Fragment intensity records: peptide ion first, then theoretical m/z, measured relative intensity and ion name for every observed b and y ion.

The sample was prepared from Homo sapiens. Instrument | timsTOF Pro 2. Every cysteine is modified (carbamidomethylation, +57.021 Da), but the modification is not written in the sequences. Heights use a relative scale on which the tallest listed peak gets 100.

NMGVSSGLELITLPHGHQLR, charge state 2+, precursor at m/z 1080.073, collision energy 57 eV
303.112=100 b3
416.262=67 y3
610.342=86 y5
844.454=64 y7
957.538=81 y8
988.477=39 b10
1058.585=15 y9
1101.561=51 b11
1171.669=33 y10
1284.754=22 y11
1413.796=44 y12

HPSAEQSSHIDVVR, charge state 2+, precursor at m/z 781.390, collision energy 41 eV
235.119=60 b2
373.256=85 y3
488.283=81 y4
601.367=90 y5
738.426=100 y6
825.458=63 y7
912.490=58 y8
1040.548=62 y9
1169.591=74 y10
1240.628=54 y11
1327.660=67 y12
1424.713=33 y13

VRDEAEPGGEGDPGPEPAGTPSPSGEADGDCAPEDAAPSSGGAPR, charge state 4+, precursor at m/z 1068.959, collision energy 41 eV
343.209=39 y3
364.688=76 y8²⁺
457.252=38 y5
549.247=47 b11²⁺
571.283=44 b5
606.286=51 y13²⁺
606.760=100 b12²⁺
631.316=25 y7
655.286=57 b13²⁺
700.326=9 b6
728.369=66 y8
779.334=36 y16²⁺
796.845=56 b16²⁺
799.406=58 y9
854.400=31 b8
870.443=36 y10
909.400=72 b19²⁺
911.422=16 b9
959.924=50 b20²⁺
1051.967=56 b22²⁺
1211.565=26 y13
1212.513=16 b12
1237.041=41 b26²⁺
1309.566=26 b13
1330.073=32 b28²⁺
1416.097=37 b30²⁺
1531.631=23 b32²⁺
1592.682=9 b16

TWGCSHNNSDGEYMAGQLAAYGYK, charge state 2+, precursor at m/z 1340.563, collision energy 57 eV
530.261=42 y4
601.298=100 y5
785.419=55 y7
843.320=61 b7
1044.395=61 b9

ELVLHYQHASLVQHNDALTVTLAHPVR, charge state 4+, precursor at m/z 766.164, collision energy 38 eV
243.134=43 b2
371.240=58 y3
378.208=32 b6²⁺
508.299=25 y4
510.767=54 b8²⁺
546.285=48 b9²⁺
579.336=43 y5
589.801=22 b10²⁺
592.345=30 b5
646.343=38 b11²⁺
692.420=48 y6
759.907=52 b13²⁺
772.421=40 y14²⁺
793.468=100 y7
836.450=63 y15²⁺
883.467=55 b7
885.458=19 b15²⁺
885.984=58 y16²⁺
892.536=60 y8
978.490=20 b17²⁺
993.584=21 y9
1020.526=10 b8
1091.563=26 b9